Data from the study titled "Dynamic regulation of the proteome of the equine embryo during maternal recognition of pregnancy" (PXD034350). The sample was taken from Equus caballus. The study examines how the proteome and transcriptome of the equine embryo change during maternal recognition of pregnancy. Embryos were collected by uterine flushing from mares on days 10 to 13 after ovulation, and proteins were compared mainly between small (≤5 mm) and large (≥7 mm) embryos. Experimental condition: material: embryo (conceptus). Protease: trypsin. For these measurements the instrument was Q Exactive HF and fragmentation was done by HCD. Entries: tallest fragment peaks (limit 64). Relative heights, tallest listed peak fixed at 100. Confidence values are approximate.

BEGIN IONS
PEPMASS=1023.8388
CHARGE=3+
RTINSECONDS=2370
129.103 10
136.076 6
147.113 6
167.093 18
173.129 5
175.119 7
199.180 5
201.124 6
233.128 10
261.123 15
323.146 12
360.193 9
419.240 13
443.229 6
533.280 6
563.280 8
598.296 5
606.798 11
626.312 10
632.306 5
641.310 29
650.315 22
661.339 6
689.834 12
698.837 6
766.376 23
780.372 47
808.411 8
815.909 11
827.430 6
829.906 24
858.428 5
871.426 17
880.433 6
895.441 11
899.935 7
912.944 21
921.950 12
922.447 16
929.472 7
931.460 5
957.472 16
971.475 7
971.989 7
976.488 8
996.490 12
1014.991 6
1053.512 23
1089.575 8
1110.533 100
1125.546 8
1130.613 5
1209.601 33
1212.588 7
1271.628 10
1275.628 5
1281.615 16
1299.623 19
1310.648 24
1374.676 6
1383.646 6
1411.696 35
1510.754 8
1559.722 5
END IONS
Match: H(cam)QFRPSFPASSPYVTTVGGTSFQNPFR, low; else (cam)-HQFRPSFPASSPYVTTVGGTSFQNPFR, very low
Assigned peaks under the best match:
136.08: imm Y
167.09: a(1)
173.13: VT-CO internal
175.12: y(1)
201.12: VT internal
233.13: PY-CO internal
261.12: PY internal
323.15: b(2)
360.19: PYV internal
419.24: y(3)
533.28: y(4)
563.28: b(9)^2
606.80: b(10)^2
626.31: b(4)
641.31: b(11)-H2O^2
650.32: b(11)^2
661.34: y(5)
689.83: b(12)-H2O^2
698.84: b(12)^2
780.37: b(13)^2
808.41: y(6)
829.91: b(14)^2
871.43: b(15)-H2O^2
880.43: b(15)^2
895.44: y(7)
921.95: b(16)-H2O^2
922.45: b(16)-NH3^2
929.47: a(7)
957.47: b(7)
971.48: b(17)-H2O^2
996.49: y(8)
1053.51: y(9)
1110.53: y(10)
1125.55: b(9)
1209.60: y(11)
1212.59: b(10)
1271.63: a(11)
1281.62: b(11)-H2O
1299.62: b(11)
1310.65: y(12)
1411.70: y(13)
1510.75: y(14)
1559.72: b(13)